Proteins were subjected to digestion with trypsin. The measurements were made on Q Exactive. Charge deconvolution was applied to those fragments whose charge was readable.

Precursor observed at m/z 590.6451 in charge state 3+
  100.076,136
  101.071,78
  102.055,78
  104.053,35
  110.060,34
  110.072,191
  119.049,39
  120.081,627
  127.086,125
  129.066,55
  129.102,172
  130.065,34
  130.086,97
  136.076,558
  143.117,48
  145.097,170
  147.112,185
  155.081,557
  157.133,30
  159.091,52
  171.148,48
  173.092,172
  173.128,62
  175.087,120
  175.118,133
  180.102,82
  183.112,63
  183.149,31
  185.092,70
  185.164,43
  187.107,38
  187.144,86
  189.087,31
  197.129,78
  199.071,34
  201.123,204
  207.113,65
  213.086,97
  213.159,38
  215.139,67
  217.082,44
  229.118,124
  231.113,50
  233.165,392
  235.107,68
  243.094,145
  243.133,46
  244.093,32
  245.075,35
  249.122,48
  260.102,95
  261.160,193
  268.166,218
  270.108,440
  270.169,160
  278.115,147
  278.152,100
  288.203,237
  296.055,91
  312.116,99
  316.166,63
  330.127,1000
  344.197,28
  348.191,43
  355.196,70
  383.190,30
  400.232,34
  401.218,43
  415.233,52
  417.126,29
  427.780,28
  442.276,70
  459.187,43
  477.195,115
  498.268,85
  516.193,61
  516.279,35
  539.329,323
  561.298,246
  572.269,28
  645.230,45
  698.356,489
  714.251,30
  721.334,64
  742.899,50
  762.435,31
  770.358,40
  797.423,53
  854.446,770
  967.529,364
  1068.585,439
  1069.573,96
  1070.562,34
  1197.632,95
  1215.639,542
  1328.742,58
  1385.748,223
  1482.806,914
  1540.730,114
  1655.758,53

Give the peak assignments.
y1 = 175.118, y2 = 288.203, y5 = 561.298, y6 = 698.356, y7 = 797.423, y8 = 854.446, y9 = 967.529, y10 = 1068.585, y11 = 1215.639, y12 = 1328.742, y13 = 1385.748, y14 = 1482.806, b2 = 173.092, y11-H2O = 1197.632, b2-H2O = 155.081, b3-H2O = 270.108, a2 = 145.097, int DP-CO = 185.092, int TI-CO = 187.144, int TD-CO = 189.087, int TI-H2O = 197.129, int TD-H2O = 199.071, int DP = 213.086, int TI = 215.139, int TD = 217.082, int FT-H2O = 231.113, int LF-CO = 233.165, int EI = 243.133, int FT = 249.122, int LF = 261.160, int PGL = 268.166, int DPGL = 383.190, int PGLF = 415.233, int PGLFT = 516.279, imm E = 102.055, imm H = 110.072, imm F = 120.081

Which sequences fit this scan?
ATDPGLFTIGVHSGEIR (prob. 0.99)

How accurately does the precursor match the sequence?
Computed m/z 590.6442, giving +1.5 ppm error.